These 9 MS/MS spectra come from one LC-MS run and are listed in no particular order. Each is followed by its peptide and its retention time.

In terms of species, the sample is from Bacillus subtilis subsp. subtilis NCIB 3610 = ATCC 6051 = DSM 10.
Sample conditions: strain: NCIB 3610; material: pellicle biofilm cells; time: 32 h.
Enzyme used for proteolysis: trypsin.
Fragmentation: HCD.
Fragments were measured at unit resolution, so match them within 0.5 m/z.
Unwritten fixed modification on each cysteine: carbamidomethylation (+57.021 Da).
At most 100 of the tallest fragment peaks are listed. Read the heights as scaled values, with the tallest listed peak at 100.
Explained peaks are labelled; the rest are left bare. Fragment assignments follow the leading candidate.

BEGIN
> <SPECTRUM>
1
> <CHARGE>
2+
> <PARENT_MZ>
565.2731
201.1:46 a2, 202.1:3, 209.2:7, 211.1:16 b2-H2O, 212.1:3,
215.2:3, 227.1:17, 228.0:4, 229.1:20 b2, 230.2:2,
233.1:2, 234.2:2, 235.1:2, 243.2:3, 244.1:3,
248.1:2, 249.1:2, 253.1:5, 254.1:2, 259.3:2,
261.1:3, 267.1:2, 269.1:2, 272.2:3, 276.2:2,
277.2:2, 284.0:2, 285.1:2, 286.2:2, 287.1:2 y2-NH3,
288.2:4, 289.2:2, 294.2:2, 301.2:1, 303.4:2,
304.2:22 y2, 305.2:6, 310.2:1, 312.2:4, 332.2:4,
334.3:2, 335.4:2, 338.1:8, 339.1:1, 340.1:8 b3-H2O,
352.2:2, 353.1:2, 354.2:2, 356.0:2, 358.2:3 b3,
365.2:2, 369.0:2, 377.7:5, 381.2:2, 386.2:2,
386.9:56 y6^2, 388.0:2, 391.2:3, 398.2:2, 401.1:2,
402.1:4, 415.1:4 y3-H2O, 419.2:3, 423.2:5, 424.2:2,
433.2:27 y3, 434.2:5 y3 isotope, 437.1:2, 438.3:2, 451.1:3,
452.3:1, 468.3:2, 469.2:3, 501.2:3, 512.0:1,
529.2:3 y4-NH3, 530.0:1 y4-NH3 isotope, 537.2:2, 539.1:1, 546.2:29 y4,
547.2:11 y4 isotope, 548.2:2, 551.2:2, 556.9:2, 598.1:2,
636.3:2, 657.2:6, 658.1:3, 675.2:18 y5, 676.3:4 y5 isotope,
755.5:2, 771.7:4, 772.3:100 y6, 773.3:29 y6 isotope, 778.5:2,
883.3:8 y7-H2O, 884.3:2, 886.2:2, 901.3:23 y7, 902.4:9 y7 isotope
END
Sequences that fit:
1. EVEPEIEER (very strong, 99%)
Recorded at 24.4 min

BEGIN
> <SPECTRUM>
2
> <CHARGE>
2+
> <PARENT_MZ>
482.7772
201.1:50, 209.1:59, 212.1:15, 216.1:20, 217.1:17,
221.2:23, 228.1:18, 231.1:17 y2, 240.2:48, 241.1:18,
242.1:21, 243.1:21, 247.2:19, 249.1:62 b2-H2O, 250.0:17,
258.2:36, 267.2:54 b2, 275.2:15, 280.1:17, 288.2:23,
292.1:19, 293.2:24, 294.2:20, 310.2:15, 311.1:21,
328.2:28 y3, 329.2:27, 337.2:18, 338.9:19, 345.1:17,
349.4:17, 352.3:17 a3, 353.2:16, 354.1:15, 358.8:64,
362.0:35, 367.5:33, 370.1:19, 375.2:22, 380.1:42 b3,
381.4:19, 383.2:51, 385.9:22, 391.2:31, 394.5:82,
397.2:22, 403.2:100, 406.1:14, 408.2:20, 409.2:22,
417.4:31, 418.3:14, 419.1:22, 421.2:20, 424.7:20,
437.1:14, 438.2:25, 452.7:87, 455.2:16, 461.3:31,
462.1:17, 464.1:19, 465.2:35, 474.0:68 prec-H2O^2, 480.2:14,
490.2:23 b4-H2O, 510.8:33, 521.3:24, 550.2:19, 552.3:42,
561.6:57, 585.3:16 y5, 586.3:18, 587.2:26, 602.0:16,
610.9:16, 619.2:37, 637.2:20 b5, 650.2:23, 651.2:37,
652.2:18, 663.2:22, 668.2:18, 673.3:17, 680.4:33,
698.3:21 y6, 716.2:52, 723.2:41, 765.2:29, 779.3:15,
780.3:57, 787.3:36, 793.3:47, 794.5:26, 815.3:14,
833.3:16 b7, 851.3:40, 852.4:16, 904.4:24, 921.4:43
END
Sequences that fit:
1. EHIKEPVI (strong, 95%)
Recorded at 27.6 min

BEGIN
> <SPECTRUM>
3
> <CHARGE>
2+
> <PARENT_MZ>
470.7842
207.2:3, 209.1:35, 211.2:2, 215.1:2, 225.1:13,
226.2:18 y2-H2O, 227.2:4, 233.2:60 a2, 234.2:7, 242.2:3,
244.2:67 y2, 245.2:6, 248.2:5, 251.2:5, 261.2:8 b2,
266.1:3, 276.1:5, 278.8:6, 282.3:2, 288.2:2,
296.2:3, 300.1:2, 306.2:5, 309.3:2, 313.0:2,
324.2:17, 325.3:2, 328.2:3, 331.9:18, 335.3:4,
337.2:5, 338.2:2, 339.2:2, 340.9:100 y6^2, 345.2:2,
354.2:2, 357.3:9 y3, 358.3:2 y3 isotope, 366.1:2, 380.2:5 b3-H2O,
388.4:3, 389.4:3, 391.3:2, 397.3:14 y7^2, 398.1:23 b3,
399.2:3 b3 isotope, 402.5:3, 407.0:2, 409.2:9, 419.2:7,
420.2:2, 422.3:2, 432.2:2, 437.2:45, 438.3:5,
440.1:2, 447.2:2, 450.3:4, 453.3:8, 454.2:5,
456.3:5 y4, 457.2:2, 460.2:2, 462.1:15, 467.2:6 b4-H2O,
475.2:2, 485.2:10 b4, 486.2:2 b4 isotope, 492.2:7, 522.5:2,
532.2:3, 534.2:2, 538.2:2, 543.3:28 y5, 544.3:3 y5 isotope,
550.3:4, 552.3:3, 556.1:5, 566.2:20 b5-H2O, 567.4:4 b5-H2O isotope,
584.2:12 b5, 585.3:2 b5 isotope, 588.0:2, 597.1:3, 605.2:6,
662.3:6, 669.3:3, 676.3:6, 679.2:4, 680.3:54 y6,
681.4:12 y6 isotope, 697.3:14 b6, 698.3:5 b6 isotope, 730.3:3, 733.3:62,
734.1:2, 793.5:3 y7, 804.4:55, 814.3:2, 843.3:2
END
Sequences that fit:
1. FIHSVLPK (very strong, 99%)
Recorded at 29.4 min

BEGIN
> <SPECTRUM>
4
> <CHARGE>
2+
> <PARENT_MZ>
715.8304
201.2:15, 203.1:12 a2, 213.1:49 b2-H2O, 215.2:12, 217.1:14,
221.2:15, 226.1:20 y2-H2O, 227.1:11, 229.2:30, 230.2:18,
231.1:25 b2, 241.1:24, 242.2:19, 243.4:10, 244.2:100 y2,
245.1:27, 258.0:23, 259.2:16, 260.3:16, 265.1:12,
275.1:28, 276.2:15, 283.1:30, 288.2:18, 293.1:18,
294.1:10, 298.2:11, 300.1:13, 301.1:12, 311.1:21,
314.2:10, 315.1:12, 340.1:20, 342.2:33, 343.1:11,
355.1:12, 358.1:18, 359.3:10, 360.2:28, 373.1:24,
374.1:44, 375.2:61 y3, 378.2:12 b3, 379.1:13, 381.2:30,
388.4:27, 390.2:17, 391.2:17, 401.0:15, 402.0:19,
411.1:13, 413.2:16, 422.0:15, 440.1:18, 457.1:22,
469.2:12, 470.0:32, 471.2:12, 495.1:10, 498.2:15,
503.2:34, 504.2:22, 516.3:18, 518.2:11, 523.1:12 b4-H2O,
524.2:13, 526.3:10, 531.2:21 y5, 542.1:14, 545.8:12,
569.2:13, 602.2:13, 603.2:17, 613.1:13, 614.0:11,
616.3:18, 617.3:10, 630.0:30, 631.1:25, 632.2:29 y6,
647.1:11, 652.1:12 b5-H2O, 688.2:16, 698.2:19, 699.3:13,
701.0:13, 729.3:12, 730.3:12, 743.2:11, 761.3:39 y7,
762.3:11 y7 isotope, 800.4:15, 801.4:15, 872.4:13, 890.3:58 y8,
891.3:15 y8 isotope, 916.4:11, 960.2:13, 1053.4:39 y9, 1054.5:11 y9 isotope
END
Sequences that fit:
1. ETFYEETGVMPK (very strong, 99%)
Recorded at 36.8 min

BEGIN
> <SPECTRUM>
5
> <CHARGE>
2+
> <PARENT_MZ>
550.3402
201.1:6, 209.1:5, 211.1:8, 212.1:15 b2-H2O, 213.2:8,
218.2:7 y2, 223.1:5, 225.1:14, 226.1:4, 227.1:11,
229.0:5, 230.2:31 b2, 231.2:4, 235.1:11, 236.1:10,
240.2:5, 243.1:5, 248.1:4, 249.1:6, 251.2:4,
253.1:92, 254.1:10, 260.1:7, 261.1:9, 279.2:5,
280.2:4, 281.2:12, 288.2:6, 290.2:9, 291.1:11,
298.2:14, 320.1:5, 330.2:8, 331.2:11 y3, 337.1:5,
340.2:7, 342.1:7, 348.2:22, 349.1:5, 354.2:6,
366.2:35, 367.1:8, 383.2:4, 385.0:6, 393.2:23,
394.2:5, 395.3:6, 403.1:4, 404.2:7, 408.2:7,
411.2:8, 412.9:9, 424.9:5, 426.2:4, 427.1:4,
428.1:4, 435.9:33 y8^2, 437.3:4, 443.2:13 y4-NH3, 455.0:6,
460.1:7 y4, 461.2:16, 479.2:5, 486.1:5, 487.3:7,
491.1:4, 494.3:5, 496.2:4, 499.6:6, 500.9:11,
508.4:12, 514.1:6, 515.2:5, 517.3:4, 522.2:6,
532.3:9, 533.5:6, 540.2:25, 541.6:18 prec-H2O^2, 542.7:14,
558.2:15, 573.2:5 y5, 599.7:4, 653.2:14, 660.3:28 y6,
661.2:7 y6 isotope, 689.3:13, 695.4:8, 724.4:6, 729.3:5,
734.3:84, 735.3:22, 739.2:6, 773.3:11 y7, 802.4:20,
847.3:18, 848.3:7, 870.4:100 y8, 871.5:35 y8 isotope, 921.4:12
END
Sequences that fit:
1. TKPISLEIAK (very strong, 99%)
Recorded at 30.9 min

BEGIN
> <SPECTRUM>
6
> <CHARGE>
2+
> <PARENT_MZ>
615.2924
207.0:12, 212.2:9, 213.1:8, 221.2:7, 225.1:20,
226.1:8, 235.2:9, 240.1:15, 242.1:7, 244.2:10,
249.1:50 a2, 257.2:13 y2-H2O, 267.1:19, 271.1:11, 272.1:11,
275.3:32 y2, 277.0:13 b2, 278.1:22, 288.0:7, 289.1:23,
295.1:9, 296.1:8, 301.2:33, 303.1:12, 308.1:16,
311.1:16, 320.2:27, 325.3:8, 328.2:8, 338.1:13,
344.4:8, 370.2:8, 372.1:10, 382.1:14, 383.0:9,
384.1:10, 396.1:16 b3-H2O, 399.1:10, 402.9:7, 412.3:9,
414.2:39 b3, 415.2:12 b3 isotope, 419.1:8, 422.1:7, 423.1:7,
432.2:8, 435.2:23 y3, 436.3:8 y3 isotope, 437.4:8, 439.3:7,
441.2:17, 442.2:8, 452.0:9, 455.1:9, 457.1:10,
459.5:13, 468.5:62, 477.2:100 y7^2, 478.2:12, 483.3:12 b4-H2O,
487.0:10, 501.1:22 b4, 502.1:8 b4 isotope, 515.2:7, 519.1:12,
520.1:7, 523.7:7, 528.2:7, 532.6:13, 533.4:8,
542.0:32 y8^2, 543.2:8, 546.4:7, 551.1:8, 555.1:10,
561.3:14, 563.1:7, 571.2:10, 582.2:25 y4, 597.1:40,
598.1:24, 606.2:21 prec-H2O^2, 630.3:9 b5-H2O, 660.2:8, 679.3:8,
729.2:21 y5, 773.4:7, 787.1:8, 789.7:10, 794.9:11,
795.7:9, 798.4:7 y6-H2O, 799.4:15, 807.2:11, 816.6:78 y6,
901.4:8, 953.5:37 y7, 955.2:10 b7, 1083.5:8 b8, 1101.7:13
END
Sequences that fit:
1. FEHSFFCKK (very strong, 99%)
Recorded at 24.2 min

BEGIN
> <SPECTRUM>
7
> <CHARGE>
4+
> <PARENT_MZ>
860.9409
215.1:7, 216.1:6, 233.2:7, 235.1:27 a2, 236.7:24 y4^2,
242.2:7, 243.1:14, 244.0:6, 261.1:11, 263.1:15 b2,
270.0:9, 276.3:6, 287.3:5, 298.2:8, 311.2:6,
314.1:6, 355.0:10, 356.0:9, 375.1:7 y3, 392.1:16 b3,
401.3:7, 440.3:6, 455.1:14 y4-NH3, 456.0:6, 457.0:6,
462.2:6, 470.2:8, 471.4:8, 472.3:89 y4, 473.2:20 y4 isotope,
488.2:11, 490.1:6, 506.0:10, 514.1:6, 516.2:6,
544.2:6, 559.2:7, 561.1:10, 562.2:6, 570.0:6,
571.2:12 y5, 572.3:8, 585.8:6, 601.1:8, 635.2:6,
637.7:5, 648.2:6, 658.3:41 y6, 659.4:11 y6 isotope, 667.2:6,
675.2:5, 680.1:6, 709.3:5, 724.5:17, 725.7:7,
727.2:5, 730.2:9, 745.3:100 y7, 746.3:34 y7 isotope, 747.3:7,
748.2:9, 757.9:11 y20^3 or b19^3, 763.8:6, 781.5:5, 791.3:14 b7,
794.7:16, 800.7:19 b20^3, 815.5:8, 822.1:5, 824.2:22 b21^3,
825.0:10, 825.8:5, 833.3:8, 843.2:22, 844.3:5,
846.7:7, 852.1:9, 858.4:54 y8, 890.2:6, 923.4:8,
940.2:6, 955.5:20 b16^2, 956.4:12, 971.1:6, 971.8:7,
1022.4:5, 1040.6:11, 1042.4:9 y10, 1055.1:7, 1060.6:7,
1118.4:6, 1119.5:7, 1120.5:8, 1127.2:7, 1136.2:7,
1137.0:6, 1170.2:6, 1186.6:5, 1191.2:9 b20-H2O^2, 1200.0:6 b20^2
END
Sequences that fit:
1. MMELTGKHELYDNPLHPYTQALLSSVPVTR (very strong, 99%)
Recorded at 51.1 min

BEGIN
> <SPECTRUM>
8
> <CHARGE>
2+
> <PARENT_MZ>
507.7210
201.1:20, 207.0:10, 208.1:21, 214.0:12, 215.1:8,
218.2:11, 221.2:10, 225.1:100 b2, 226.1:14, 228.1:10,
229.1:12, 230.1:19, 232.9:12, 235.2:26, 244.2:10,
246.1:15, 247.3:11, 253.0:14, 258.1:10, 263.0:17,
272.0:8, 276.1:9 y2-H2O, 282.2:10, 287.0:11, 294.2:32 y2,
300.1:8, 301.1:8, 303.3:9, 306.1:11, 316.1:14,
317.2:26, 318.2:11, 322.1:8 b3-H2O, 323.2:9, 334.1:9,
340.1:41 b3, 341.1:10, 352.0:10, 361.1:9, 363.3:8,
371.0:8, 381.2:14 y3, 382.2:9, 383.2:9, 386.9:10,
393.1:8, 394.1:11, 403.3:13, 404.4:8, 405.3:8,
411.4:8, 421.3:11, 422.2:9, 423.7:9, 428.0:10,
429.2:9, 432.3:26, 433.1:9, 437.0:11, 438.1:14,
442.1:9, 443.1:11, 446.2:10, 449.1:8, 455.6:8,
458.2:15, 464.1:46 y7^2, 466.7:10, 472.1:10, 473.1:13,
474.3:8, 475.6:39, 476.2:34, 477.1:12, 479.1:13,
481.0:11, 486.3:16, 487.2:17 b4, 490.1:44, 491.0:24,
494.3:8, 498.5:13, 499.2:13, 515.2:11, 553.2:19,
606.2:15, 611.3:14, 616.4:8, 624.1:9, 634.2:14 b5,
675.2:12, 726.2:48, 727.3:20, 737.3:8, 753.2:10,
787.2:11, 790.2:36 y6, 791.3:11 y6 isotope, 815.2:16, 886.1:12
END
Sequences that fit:
1. SHDFFSM(ox)K (very strong, 99%)
Recorded at 24.0 min

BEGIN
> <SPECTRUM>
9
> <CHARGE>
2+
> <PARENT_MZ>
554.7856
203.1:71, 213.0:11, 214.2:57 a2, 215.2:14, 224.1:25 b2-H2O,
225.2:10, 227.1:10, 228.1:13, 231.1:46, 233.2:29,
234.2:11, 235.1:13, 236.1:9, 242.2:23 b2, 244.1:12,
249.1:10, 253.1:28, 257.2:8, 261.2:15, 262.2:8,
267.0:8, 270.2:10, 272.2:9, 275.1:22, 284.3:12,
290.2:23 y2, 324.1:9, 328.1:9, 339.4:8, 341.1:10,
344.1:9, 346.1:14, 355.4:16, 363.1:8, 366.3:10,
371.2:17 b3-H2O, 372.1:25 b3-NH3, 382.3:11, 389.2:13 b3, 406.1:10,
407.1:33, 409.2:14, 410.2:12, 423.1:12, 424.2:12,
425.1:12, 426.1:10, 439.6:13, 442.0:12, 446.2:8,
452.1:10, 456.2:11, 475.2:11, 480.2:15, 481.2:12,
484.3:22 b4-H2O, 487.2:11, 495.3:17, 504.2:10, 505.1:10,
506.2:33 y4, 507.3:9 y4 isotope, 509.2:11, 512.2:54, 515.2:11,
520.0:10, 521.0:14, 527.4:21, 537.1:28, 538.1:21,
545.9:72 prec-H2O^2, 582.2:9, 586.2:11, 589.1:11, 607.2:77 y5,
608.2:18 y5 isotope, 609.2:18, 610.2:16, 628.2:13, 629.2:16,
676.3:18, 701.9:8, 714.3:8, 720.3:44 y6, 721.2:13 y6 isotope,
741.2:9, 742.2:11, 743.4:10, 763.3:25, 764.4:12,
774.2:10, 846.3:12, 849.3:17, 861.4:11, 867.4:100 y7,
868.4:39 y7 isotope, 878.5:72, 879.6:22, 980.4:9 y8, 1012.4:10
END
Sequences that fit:
1. QIFLTSEDR (very strong, 99%)
Recorded at 32.4 min